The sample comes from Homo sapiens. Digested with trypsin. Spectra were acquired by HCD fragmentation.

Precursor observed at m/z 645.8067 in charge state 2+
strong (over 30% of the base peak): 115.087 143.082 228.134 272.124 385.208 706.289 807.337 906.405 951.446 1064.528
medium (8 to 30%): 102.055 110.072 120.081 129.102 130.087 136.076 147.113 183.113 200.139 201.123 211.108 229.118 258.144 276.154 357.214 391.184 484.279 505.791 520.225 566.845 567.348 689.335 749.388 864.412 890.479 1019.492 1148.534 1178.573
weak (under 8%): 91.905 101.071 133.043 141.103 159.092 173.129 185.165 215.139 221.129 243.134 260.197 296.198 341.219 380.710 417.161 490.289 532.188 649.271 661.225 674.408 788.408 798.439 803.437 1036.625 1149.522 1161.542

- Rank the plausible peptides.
  (+43.01)-VELVTGEEDEK
Posterior probability: 99%

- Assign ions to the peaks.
  y1 at 147.11; y2 at 276.15; y3 at 391.18; y4 at 520.23; y5 at 649.27; y6 at 706.29; y7 at 807.34; y8 at 906.41; y9 at 1019.49; y10 at 1148.53; b1 at 143.08; b2 at 272.12; b3 at 385.21; b4 at 484.28; y1-H2O at 129.10; y1-NH3 at 130.09; y2-H2O at 258.14; a1 at 115.09; a3 at 357.21; int(VT-CO) at 173.13; int(VT-H2O) at 183.11; int(VT) at 201.12; int(EL-CO) at 215.14; int(EL) at 243.13; int(TGEE) at 417.16; E immonium at 102.06

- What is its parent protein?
  E3 SUMO-protein ligase RanBP2 (RANBP2, P49792), residues 2023 to 2033.

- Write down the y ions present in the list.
  y1, y2, y3, y4, y5, y6, y7, y8, y9 and y10.

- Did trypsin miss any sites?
  The peptide contains none.

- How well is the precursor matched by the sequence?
  theoretical_mz=645.8066; error=+0.1 ppm.